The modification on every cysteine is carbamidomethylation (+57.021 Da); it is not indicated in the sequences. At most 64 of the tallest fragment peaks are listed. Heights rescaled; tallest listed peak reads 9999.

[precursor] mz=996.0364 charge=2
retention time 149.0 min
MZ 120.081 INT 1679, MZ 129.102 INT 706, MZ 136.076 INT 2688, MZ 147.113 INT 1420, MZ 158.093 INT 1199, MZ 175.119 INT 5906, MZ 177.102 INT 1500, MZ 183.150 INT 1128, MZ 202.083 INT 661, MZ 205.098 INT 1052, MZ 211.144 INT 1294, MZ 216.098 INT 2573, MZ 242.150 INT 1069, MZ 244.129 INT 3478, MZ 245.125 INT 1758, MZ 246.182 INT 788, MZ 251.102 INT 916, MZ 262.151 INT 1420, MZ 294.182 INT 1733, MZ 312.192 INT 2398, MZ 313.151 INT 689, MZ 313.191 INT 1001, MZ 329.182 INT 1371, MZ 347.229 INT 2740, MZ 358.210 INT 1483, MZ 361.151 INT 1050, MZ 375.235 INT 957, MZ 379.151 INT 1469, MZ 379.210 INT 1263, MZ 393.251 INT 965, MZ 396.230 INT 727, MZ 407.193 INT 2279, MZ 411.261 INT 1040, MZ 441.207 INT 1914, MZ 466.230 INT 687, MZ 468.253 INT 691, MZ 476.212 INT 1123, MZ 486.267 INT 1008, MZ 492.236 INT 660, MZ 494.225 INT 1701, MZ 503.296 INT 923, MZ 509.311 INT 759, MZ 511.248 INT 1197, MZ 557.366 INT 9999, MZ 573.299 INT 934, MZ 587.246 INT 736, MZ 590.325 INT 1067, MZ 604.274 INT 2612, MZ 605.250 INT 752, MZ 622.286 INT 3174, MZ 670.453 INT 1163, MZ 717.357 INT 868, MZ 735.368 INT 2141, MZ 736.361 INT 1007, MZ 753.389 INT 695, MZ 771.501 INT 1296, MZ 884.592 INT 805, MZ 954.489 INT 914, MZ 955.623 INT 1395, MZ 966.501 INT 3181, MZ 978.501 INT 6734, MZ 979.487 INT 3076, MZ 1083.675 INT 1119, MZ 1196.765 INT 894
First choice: GFSNCTQIQALTLPITVK
Posterior probability: 0.99
Modified residues: only the fixed ones | Elemental formula: C88H147N23O27S | Mass error: +1.3 ppm | Intensity explained: 29% | Backbone bonds with an ion: 11 of 17 | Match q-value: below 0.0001 | Organism: Proteus mirabilis | Neutral mass: 1990.058 Da
Peak labels: 147.113 y1 | 246.182 y2 | 347.229 y3 | 557.366 y5 | 670.453 y6 | 771.501 y7 | 884.592 y8 | 955.623 y9 | 1083.675 y10 | 1196.765 y11 | 205.098 b2 | 129.102 y1-18 | 177.102 a2 | 294.182 internal TLP-18 | 312.192 internal TLP | 411.261 internal PITV | 120.081 imm(F)

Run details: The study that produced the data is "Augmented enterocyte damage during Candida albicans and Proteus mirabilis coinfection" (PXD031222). The study's record names Candida albicans and Proteus mirabilis HI4320. Experimental condition: strain: HI4320; medium: KBM cell culture medium; treatment: none (unconditioned medium); time: 5 h. Enzyme: trypsin. The data come from Q Exactive HF.